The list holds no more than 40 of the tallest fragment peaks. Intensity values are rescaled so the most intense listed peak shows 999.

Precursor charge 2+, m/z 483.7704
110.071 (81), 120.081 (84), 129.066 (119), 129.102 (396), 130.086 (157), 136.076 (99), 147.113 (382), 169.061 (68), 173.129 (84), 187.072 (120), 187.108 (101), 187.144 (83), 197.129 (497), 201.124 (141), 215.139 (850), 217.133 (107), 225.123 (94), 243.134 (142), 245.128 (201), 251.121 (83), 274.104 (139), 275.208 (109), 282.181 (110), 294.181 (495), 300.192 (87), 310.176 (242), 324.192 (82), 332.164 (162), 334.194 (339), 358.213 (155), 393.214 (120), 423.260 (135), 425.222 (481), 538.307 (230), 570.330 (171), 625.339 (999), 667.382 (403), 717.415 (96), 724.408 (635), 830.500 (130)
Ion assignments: 120.081 = F immonium, 129.102 = y1-H2O, 130.086 = y1-NH3, 147.113 = y1, 173.129 = int SI-CO, 187.108 = int VS, 201.124 = int SI, 215.139 = a2, 225.123 = b2-H2O, 243.134 = b2, 282.181 = int IVS-H2O, 294.181 = y2, 300.192 = int IVS, 324.192 = b3-H2O, 332.164 = int SIM, 425.222 = y3, 538.307 = y4, 625.339 = y5, 724.408 = y6
Proposed peptide: EIVSIMFK
Confidence: 99%
Not ruled out: none
Mods: none
Calculated mass: 965.5256 Da
Backbone bonds with an ion: 6 of 7
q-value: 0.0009
Precursor neutral mass: 965.526 Da

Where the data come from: Species in the dataset: Sulfurospirillum multivorans and Sulfurospirillum cavolei NBRC 109482. Recorded for this sample: material: cells; extract: crude extract, short SDS gel cleanup. Cleavage enzyme: trypsin. The instrument was Orbitrap Fusion, and the fragmentation method was HCD.